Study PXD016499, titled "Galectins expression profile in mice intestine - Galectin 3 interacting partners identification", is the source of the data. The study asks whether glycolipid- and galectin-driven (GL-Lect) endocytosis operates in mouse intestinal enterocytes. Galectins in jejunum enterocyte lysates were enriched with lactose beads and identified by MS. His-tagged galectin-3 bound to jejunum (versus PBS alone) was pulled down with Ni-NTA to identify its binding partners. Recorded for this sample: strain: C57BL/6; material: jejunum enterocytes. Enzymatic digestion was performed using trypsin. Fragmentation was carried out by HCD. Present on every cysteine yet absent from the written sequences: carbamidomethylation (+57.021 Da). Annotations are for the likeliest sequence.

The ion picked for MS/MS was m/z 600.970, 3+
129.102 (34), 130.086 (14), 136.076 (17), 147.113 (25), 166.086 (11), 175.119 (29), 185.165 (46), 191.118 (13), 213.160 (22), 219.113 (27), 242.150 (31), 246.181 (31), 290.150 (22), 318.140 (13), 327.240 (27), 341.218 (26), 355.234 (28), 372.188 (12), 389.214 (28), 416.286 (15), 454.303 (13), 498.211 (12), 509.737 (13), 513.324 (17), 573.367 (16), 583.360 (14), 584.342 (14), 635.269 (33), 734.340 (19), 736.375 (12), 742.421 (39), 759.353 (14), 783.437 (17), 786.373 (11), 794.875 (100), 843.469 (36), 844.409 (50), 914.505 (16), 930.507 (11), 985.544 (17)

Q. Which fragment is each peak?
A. 175.119 (y1+) | 498.211 (y3+) | 635.269 (y4+) | 318.140 (y4++) | 734.340 (y5+) | 509.737 (y7++) | 759.353 (y11++) | 794.875 (y12++) | 844.409 (y13++) | 213.160 (b2+) | 783.437 (b7+) | 930.507 (b8+) | 185.165 (a2+) | 136.076 (imm(Y))

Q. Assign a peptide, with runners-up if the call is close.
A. IVALDRDFHVHCYR - confident, 99%

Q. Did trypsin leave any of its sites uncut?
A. Uncut after R6; total 1.

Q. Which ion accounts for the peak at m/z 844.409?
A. For m/z 844.409, the assignment is y13++: the last 13 residues (VALDRDFHVHCYR), charge 2+.

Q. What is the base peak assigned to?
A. The peak at m/z 794.875 is the ion y12++, which here means the last 12 residues (ALDRDFHVHCYR), charge 2+.

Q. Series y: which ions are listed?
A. y1, y3, y4, y5, y7, y11, y12 and y13.